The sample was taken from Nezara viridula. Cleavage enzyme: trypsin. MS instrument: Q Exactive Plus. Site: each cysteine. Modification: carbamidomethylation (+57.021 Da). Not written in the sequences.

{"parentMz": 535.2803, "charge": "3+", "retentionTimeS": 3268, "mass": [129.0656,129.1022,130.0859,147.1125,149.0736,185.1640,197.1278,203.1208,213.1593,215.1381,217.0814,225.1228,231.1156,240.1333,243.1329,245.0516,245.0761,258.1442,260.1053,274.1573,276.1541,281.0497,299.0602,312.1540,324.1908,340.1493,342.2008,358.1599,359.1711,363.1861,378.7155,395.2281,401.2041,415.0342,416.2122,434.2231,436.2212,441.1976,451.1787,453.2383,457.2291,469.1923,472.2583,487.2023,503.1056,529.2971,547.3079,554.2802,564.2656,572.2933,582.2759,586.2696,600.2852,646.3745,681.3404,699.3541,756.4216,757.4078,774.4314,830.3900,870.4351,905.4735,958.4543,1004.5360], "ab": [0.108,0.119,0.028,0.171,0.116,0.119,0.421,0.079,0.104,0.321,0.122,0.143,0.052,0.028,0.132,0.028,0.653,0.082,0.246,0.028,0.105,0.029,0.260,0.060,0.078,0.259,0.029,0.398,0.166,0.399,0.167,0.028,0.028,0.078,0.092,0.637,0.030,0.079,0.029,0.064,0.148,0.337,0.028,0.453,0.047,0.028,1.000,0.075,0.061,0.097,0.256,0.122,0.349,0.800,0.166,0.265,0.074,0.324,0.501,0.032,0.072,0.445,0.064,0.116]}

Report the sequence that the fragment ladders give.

Precursor: m/z 535.2803; charge: 3+; neutral mass: 1602.819 Da.

Starting from water plus a proton (19.018), the y series reads from the C-terminus:
y1 147.1125: +128.0947 = K
y2 276.1541: +129.0416 = E
y3 363.1861: +87.0320 = S
y4 434.2231: +71.0370 = A
y5 547.3079: +113.0848 = L/I
y6 646.3745: +99.0666 = V
y7 774.4314: +128.0569 = Q
y8 905.4735: +131.0421 = M
y9 1004.5360: +99.0625 = V
Mass difference, last y ion to MH+: 599.29 = a gap that this step does not resolve

The b series is read from the N-terminus and starts from a proton (1.007):
b2 243.1329: +242.1256 = a mass that would fit E + L/I, or K + N
b3 358.1599: +115.0270 = D
b4 487.2023: +129.0424 = E
b5 600.2852: +113.0829 = L/I
b6 699.3541: +99.0689 = V
b7 830.3900: +131.0359 = M
b8 958.4543: +128.0643 = Q

Putting the steps together: {242.1256}DELVMQVLASEK. This is not a full sequence. L = Leu or Ile.

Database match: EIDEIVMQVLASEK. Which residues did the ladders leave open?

EI weighs 242.127, for the gap of 242.1256.
Whole peptide: calculated 1602.817 Da, measured 1602.819.

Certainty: 0.99
Assigned peaks:
129.10	y1-H2O
130.09	y1-NH3
147.11	y1
185.16	internal-IV-CO
203.12	internal-VM-CO
213.16	internal-IV
215.14	a2
217.08	internal-SE
225.12	b2-H2O
231.12	internal-VM
243.13	b2
245.08	internal-DE
258.14	y2-H2O
260.11	internal-MQ
274.16	y5++
276.15	y2
324.19	internal-EIV-H2O
340.15	b3-H2O
342.20	internal-EIV
358.16	b3
359.17	internal-VMQ
363.19	y3
378.72	y7-H2O++
401.20	internal-LASE
416.21	y4-H2O
434.22	y4
453.24	y8++
457.23	internal-DEIV
469.19	b4-H2O
472.26	internal-IVMQ
487.20	b4
529.30	y5-H2O
547.31	y5
572.29	a5
582.28	b5-H2O
600.29	b5
646.37	y6
699.35	b6
756.42	y7-H2O
757.41	y7-NH3
774.43	y7
830.39	b7
905.47	y8
958.45	b8
1004.54	y9